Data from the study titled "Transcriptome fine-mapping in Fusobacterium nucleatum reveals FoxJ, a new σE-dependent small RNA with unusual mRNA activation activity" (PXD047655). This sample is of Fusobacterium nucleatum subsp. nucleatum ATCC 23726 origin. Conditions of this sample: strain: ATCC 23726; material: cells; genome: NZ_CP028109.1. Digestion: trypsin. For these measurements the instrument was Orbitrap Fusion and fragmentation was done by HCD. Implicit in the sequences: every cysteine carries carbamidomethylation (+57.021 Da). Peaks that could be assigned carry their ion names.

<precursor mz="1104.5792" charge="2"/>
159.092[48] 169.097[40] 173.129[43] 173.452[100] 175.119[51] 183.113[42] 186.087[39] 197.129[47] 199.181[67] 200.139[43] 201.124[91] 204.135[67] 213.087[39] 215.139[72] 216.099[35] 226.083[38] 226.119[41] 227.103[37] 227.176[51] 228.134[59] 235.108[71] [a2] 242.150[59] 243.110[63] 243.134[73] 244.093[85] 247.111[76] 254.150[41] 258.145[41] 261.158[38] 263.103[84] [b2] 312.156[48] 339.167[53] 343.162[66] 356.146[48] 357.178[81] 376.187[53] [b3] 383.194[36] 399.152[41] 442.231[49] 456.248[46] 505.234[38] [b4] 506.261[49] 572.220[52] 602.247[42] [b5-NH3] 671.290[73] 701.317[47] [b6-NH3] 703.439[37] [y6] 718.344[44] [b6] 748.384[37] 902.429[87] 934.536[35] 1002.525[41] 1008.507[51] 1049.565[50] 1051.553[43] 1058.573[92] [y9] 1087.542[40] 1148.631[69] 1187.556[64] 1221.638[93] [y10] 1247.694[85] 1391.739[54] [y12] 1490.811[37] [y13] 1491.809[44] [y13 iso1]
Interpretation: N[+0.9840]FIENVVAVYPEESEVLKK (good)
Monoisotopic mass: 2207.1362 Da
Mass error: +3.5 ppm
Cleavages seen: 8 of 18
From protein: Peptidase S24-like protein (HMPREF0397_0467, D5RB82)
Location: 45-63
Neutral mass: 2207.144 Da